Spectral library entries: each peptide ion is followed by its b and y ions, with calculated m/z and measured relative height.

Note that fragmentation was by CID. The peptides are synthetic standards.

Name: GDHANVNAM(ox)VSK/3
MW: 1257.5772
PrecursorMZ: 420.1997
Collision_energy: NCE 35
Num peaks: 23
147.113 13 y(1)
155.561 1 b(3)^2
234.145 30 y(2)
240.628 4 y(4)^2
276.147 21 y(5)^2
297.635 25 b(6)^2
310.115 2 b(3)
333.213 87 y(3)
354.657 43 b(7)^2
381.152 7 b(4)
382.702 29 y(7)^2
390.175 20 b(8)^2
463.693 13 b(9)^2
480.249 37 y(4)
495.195 24 b(5)
513.227 14 b(10)^2
543.772 2 y(10)^2
551.286 100 y(5)
556.743 22 b(11)^2
594.263 27 b(6)
665.329 50 y(6)
708.306 6 b(7)
779.343 1 b(8)

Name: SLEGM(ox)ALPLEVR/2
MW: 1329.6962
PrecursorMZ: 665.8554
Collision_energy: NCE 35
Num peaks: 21
201.123 1 b(2)
274.187 6 y(2)
330.166 2 b(3)
387.187 4 b(4)
403.230 5 y(3)
472.765 2 y(8)^2
501.276 3 y(9)^2
516.314 6 y(4)
534.223 4 b(5)
565.797 14 y(10)^2
605.260 8 b(6)
613.367 100 y(5)
718.344 32 b(7)
726.451 19 y(6)
797.488 16 y(7)
928.481 3 b(9)
944.523 4 y(8)
1001.545 14 y(9)
1057.523 6 b(10)
1130.587 4 y(10)
1156.592 4 b(11)

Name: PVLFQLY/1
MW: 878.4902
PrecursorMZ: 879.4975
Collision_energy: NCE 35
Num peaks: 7
310.213 8 b(3)
423.224 7 y(3)
457.281 12 b(4)
570.292 7 y(4)
585.340 48 b(5)
683.376 5 y(5)
698.424 100 b(6)

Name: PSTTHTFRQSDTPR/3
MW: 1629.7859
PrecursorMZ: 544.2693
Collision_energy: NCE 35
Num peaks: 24
175.119 3 y(1)
185.092 7 b(2)
272.172 3 y(2)
373.219 52 y(3)
387.187 7 b(4)
430.223 10 y(7)^2
464.735 10 b(8)^2
488.246 10 y(4)
503.757 21 y(8)^2
524.246 28 b(5)
528.765 28 b(9)^2
554.281 21 y(9)^2
572.281 7 b(10)^2
575.278 7 y(5)
622.810 41 y(10)^2
625.294 3 b(6)
629.794 52 b(11)^2
673.334 48 y(11)^2
680.318 7 b(12)^2
703.337 10 y(6)
723.858 100 y(12)^2
728.844 38 b(13)^2
767.374 90 y(13)^2
772.362 59 b(7)